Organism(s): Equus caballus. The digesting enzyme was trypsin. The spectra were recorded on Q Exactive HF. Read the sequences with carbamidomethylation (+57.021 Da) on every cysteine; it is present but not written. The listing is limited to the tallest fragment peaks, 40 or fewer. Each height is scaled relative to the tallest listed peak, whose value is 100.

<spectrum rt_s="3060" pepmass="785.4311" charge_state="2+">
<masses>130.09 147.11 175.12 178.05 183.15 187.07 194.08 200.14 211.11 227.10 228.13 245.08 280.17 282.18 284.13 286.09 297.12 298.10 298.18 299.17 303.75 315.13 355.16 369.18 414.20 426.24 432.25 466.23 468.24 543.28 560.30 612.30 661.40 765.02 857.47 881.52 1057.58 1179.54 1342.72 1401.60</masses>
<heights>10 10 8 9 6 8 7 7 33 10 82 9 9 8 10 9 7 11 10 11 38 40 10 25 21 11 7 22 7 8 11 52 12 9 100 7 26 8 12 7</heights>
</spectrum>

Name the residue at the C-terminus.
Lysine (K).

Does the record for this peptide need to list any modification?
No.

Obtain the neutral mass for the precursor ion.
The calculation (m/z − 1.00728) × 2 returns 1568.848 Da.

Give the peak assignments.
130.09  y_1-NH3
147.11  y_1
187.07  AD internal
200.14  a_2
211.11  b_2-NH3
228.13  b_2
280.17  SLP-H2O internal
298.18  SLP internal
299.17  b_3
315.13  QAD internal
414.20  b_4
426.24  PSIQ internal
432.25  y_4
543.28  y_5-NH3
560.30  y_5
612.30  PSIQAD internal
857.47  y_8
1057.58  y_10
1342.72  y_13

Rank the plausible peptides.
* VQADVSLPSIQADVK [firm]

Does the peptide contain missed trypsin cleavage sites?
No site was missed.